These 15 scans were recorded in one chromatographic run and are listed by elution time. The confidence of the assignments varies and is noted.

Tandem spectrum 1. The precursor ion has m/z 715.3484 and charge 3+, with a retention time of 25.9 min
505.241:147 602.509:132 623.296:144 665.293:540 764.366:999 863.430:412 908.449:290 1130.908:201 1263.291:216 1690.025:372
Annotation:
764.366  y7
665.293  y6
863.430  y8
908.449  b8
Ranked matches:
1. VTNVVHEEANSTVVC[Carbamidomethyl]SDGVK [60%]

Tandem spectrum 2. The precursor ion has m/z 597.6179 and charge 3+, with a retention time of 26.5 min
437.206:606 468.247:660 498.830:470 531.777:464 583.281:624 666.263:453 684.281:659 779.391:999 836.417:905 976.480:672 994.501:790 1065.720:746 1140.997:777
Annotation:
779.391  y7
836.417  y8
994.501  y10
976.480  y10-H2O
468.247  y4
684.281  b6
583.281  y5
437.206  b4
666.263  b6-H2O
Ranked matches:
1. EHVAC[Carbamidomethyl]SIGTGPVDSAYK [90%]
Formula: C76H119N21O27S

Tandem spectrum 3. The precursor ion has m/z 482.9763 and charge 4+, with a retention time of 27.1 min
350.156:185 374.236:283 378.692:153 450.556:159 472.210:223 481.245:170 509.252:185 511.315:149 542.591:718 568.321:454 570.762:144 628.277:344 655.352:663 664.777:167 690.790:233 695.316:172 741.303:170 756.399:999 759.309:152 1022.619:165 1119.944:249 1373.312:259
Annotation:
756.399  y8
655.352  y7
568.321  y6
374.236  y4
Ranked matches:
1. DGIETHLM[Oxidation]METSGHGAVK [40%]
2. DGIETHLMM[Oxidation]ETSGHGAVK [20%]
The fragments leave the site open.

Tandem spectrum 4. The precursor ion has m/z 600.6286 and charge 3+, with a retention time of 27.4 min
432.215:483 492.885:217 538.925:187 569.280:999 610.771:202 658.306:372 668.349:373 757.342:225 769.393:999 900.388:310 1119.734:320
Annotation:
569.280  y5
769.393  y7
432.215  y4
668.349  y6
658.306  y13(2+)
900.388  b9-H2O
Ranked matches:
1. HSFLSSDGSLTVHAGER [90%]
Formula: C76H118N24O27

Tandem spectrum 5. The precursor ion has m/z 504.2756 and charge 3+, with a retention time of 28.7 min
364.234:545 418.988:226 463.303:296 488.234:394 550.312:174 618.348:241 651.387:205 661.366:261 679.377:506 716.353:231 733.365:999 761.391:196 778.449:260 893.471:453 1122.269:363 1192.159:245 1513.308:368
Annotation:
733.365  y6
364.234  b3
679.377  b6
893.471  b8
488.234  y4-NH3
463.303  b4
661.366  b6-H2O
778.449  b7
618.348  y5
716.353  y6-NH3
651.387  a6
Ranked matches:
1. LLHVSEVDIQETK [90%]
Formula: C66H111N17O23

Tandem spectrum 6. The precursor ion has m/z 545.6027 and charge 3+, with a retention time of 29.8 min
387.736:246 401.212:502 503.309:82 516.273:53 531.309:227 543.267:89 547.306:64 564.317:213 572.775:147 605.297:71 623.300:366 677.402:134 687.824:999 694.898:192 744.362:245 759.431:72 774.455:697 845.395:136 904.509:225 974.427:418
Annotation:
687.824  y12(2+)
401.212  y3
623.300  y11(2+)
744.362  y13(2+)
572.775  y10(2+)
Ranked matches:
1. FLETGASAWRDPER [90%]
Formula: C72H107N21O23

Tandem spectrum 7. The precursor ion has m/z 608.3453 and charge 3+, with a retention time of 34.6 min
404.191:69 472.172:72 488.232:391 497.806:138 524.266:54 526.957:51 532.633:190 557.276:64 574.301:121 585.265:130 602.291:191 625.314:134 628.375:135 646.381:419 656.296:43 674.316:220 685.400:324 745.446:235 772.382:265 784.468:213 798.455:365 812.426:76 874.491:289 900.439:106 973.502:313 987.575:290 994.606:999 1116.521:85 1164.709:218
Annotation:
994.606  y9
798.455  y15(2+)
685.400  y6
1164.709  y11
784.468  y7
602.291  int PGNYGL
532.633  y15(3+)
497.806  y9(2+)
628.375  y5
Ranked matches:
1. NIPGNYGLPIVGPIKDR [90%]
Formula: C83H135N23O23

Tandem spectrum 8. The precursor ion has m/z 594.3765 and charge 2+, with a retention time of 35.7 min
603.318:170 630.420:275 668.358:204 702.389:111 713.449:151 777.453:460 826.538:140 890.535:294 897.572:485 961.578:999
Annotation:
961.578  y9
897.572  y9-CH4SO
777.453  y7
890.535  y8
630.420  y6
826.538  y8-CH4SO
Ranked matches:
1. LIALM[Oxidation]SAIVLK [90%]
Formula: C55H102N12O14S

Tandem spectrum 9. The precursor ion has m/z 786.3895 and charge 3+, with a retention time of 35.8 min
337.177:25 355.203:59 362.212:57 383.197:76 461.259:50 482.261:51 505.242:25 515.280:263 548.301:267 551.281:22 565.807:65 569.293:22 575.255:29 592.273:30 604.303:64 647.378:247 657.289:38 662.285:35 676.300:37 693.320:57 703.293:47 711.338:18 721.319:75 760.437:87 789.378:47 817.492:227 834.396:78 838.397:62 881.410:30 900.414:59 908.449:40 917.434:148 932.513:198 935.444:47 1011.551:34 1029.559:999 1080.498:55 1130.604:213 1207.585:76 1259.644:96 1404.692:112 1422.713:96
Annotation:
1029.559  y10
548.301  y5
515.280  y10(2+)
647.378  y6
817.492  y8
1130.604  y11
932.513  y9
917.434  b9-H2O
1404.692  y13-H2O
1259.644  y12
1422.713  y13
834.396  b8
721.319  b7
565.807  y11(2+)
693.320  a7
1080.498  b10-H2O
482.261  int PDGLV
703.293  b7-H2O
935.444  b9
1011.551  y10-H2O
569.293  int PDGLVS
Ranked matches:
1. LESGGYNLTYETPDGLVSVQSK [90%]
Formula: C103H161N25O38

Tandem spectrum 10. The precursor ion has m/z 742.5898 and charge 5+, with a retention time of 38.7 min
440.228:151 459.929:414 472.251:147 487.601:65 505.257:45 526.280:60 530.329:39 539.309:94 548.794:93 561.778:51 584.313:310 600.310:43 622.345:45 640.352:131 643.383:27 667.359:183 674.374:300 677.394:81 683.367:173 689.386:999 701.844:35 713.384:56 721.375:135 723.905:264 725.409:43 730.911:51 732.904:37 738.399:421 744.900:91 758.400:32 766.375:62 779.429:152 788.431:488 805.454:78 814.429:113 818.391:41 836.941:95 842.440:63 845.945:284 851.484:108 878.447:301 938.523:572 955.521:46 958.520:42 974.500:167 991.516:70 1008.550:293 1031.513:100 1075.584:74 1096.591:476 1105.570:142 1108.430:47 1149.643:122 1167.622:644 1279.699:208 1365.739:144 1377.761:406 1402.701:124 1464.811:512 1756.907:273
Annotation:
689.386  y14(2+)
1167.622  y12
938.523  y9
1464.811  b13
788.431  y16(2+)
1096.591  y11
738.399  y7
459.929  y14(3+)
1377.761  y14
584.313  y12(2+)
674.374  b12-H2O(2+)
845.945  y17(2+)
1756.907  b15
723.905  b13-H2O(2+)
667.359  y6
683.367  b12(2+)
779.429  y16-H2O(2+)
440.228  y4
1365.739  b12
721.375  y7-NH3
1149.643  b10
814.429  b14(2+)
851.484  y8
836.941  y17-H2O(2+)
539.309  y5
548.794  y11(2+)
730.911  y15-H2O(2+)
732.904  b13(2+)
Ranked matches:
1. ILQEELGRPIESVYEYVDPTPIASASIAQVHGAR [90%]
Formula: C165H262N44O53

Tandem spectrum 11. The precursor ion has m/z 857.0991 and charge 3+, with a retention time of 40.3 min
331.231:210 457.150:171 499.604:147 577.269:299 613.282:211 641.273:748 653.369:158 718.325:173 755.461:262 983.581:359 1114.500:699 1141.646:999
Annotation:
1141.646  y11
641.273  b6
1114.500  b11
983.581  y9
755.461  y7
331.231  y3
457.150  b4
Ranked matches:
1. GHDM[Oxidation]LAPFTAGWQSADLDPLVIAK [90%]
Formula: C116H177N29O35S

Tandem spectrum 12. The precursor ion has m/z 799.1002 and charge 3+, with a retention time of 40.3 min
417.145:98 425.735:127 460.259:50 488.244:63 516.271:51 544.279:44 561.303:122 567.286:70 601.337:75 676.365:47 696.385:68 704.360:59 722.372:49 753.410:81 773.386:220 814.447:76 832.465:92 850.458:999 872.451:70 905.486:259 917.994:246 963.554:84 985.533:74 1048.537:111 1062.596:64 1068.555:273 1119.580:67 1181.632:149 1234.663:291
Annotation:
850.458  y8
1234.663  y12
917.994  y18(2+)
425.735  y8(2+)
561.303  b5
1048.537  b10
963.554  y9
753.410  y7
814.447  b8
601.337  int PGVYAI
696.385  y6
1062.596  y10
544.279  b5-NH3
Ranked matches:
1. FLSNVPGVYAIGDVIPGPMLAHK [90%]
Formula: C112H175N27O29S

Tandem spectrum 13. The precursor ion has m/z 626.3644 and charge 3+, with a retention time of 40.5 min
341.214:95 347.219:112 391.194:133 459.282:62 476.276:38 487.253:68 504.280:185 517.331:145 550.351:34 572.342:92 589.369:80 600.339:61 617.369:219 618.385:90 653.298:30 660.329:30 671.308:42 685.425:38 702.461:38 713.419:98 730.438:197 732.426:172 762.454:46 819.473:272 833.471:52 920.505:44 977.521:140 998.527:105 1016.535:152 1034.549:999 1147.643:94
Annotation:
1034.549  y11
730.438  b6
504.280  int LLNY
732.426  y7
1016.535  y11-H2O
517.331  y5
977.521  y10
713.419  b6-NH3
1147.643  y12
618.385  y6
833.471  y8
920.505  y9
550.351  b5-NH3
Ranked matches:
1. ILLLNYIGGSTNTGILSK [90%]
Formula: C85H145N21O26

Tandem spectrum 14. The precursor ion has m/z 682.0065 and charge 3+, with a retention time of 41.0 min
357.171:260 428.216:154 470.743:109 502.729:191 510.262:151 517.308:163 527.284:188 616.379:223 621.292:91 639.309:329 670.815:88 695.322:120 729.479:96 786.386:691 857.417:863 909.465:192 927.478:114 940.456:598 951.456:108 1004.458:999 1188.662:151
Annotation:
1004.458  y8
857.417  y7
786.386  y6
940.456  y8-CH4SO
639.309  y5
909.465  b9-H2O
502.729  y8(2+)
527.284  b5
428.216  int AINE
510.262  b5-NH3
927.478  b9
621.292  y5-H2O
Ranked matches:
1. VAINEIAESIM[Oxidation]AFNTNYK [90%]
Formula: C90H142N22O30S

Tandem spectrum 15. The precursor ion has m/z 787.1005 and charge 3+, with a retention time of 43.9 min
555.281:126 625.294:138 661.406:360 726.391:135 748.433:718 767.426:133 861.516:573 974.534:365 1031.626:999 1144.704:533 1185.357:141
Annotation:
1031.626  y9
748.433  y6
861.516  y7
1144.704  y10
661.406  y5
Ranked matches:
1. STSASGGLPSELQLGLLSPLYLR [60%]

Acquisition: Taxonomy: Arabidopsis thaliana. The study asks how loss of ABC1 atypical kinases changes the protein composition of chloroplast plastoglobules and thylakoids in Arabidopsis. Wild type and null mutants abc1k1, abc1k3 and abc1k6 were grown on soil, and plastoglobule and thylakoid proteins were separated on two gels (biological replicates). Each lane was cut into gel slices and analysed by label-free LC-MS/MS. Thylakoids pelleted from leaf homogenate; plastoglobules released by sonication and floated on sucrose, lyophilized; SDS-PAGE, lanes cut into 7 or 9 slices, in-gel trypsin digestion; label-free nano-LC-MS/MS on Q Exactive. Proteolysis was carried out with trypsin. The peptides were measured on Q Exactive.